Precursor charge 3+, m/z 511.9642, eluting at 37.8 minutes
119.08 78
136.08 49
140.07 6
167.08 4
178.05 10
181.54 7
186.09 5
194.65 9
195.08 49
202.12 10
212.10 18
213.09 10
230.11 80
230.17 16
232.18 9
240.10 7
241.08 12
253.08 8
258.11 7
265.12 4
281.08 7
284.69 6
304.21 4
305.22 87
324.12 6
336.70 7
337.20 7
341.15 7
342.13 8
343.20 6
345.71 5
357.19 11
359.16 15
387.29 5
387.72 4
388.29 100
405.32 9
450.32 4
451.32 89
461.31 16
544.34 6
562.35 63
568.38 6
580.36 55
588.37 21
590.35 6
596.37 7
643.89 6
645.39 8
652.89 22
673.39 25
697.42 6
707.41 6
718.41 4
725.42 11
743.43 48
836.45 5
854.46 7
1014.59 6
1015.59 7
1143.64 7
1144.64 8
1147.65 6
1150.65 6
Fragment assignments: 136.08 imm. Y, 202.12 a2, 212.10 b2-H2O, 213.09 b2-NH3, 230.11 b2, 240.10 internal-QE-H2O, 258.11 internal-QE, 305.22 whole tag, 341.15 b3-H2O, 342.13 b3-NH3, 359.16 b3, 387.72 b4-NH3^2, 451.32 y1, 562.35 y2-H2O, 568.38 internal-K[+304.2071]Y-CO, 580.36 y2, 588.37 y4^2, 596.37 internal-K[+304.2071]Y, 643.89 y5-H2O^2, 652.89 y5^2, 725.42 y3-H2O, 743.43 y3, 854.46 internal-EK[+304.2071]YE
Assignment: TQEK[+304.2071]YEK[+304.2071], probability 0.99
Mods: a TMTpro tag on K4 and a TMTpro tag on K7
Elemental formula: C56[13C]14H114N12[15N]4O21
Cleavages seen: 5 of 6
Source protein: Protein kinase C and casein kinase substrate in neurons protein 1 (Pacsin1, Q61644)
Protein positions: 202-208
Protein's organism: Mus musculus
Order taken from the database: T1-Q2

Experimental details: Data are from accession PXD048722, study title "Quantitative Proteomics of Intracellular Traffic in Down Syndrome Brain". Sample organism: Mus musculus. Recorded for this sample: strain: Ts65Dn x B6C3F1 offspring; material: cerebral cortex synaptic fraction; extract: Triton-insoluble synaptic fraction. The protease here was trypsin. The instrument in this experiment was Orbitrap Fusion.